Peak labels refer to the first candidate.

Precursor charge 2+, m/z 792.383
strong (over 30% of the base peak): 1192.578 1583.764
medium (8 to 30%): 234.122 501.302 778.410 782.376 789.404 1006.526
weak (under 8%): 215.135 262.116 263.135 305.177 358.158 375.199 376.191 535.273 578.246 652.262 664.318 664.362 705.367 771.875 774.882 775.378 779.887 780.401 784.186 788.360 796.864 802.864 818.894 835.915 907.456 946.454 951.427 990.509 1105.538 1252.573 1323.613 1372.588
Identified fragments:
- y9+, 1006.526
- y12+ +DSD, 1323.613
- b3+ +LFD, 376.191
- b5+ +SD, 578.246
- prec+, 1583.764
Proposed peptides:
1) LFDSDPSGVINEYK	tentative
Measured neutral mass: 1582.751 Da

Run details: This sample is of Cuniculiplasma divulgatum origin. Sample conditions: strain: S5 (JCM 30642T); material: cells; medium: modified DSMZ medium 88. Protease: trypsin.